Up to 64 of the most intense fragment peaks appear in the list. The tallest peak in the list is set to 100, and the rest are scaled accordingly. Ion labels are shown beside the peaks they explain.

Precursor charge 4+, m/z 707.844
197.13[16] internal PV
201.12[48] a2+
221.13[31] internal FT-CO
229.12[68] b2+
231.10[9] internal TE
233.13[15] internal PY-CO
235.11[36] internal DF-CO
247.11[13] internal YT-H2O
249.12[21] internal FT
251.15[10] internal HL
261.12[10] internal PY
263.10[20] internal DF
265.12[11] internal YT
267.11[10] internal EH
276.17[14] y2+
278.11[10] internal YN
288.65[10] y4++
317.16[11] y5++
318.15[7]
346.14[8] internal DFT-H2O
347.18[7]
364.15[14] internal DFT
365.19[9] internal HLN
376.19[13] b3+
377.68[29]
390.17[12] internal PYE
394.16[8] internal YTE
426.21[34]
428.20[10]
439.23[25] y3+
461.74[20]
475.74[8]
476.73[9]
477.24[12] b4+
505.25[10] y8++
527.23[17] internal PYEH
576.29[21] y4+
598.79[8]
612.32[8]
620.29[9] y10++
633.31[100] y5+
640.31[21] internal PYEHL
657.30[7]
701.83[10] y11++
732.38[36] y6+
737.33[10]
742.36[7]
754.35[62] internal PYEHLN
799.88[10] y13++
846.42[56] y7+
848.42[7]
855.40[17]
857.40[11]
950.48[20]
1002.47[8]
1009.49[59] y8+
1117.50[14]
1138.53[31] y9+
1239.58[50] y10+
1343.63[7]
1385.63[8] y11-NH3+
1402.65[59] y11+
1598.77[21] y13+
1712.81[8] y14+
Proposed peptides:
#1 IDFTPYEHLNPVYTEYNVGHYTR, probability 0.99
PTMs: none; Elemental formula: C131H182N32O39; Explained intensity: 81%; Cleavages seen: 15 of 22; Source protein: SHSP domain-containing protein (KsCSTR_24870, Q1Q418); Location: 74-96; Order not shown by the fragments: I1-D2, P5-L9, P11-V12, T22-R23

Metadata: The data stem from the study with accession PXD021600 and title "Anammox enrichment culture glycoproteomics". The study covers Candidatus Kuenenia stuttgartensis and Candidatus Brocadia sapporoensis. Recorded for this sample: material: enrichment culture biomass. Peptides were produced with trypsin as the protease. Setup: Q Exactive, HCD.